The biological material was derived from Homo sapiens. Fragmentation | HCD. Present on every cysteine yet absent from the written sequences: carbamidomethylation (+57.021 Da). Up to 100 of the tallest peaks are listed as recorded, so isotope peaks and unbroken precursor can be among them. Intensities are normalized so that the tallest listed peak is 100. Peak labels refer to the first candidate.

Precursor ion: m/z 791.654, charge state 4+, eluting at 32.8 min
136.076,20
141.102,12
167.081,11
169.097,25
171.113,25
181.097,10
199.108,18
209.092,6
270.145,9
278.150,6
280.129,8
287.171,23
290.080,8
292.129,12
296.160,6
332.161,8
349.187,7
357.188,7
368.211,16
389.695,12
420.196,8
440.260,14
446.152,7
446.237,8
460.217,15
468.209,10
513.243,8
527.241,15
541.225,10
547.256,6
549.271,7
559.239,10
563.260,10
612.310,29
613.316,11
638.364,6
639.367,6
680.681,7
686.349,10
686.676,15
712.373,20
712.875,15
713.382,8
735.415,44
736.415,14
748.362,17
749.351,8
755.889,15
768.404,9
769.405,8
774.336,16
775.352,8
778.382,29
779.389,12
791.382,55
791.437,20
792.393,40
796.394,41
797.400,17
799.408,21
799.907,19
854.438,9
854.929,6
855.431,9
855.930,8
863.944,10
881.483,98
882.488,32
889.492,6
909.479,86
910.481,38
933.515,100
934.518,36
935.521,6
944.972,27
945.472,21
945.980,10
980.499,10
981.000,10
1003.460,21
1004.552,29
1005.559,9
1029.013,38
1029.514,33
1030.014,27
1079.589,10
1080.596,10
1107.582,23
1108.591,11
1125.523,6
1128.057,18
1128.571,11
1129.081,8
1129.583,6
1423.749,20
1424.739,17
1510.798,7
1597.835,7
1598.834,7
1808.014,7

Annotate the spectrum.
y4 (440.260); y6 (638.364); y7 (735.415); y7^2+ (368.211); y9 (933.515); y10 (1004.552); y15 (1423.749); y15^2+ (712.373); y16^2+ (755.889); y17^2+ (799.408); y19^2+ (944.972); y20^2+ (980.499); y21^2+ (1029.013); y21^3+ (686.349); y23^2+ (1128.057); b3 (357.188); b6 (612.310); b8 (796.394); b9 (909.479); b11 (1107.582); y18-H2O^2+ (854.438); y18-NH3^2+ (854.929); b8-H2O (778.382); b8-H2O^2+ (389.695); b9-H2O^2+ (446.237); a8 (768.404); a9 (881.483); a11 (1079.589); int AP-CO (141.102); int AP (169.097); int PT-CO (171.113); int PT-H2O (181.097); int PT (199.108); int TPA (270.145); int PTP-H2O (278.150); int YQ (292.129); int PTP (296.160); int PAY (332.161); int PAGGH (420.196); int PAYQ (460.217); immonium Y (136.076); b6 isotope (613.316); y15^2+ isotope (712.875); y15^2+ 2nd isotope (713.382); y7 isotope (736.415); a8 isotope (769.405); b8-H2O isotope (779.389); b8 isotope (797.400); y17^2+ isotope (799.907); y18-NH3^2+ isotope (855.431); y18-NH3^2+ 2nd isotope (855.930); a9 isotope (882.488); b9 isotope (910.481); y9 isotope (934.518); y9 2nd isotope (935.521); y19^2+ isotope (945.472); y19^2+ 2nd isotope (945.980); y20^2+ isotope (981.000); y10 isotope (1005.559); y21^2+ isotope (1029.514); y21^2+ 2nd isotope (1030.014); a11 isotope (1080.596); b11 isotope (1108.591)

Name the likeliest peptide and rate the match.
AREPSAPSIPTPAYQSSPAGGHAPTPPTPAPR
Est. probability: 99%
Other candidates: none found

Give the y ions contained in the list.
y4, y6, y7, y9, y10, y15, y16, y17, y19, y20, y21 and y23.

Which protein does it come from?
Programmed cell death 6-interacting protein (PDCD6IP, Q8WUM4), residues 714 to 745.

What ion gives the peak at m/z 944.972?
The m/z 944.972 peak is y19^2+, meaning the last 19 residues (YQSSPAGGHAPTPPTPAPR), charge 2+.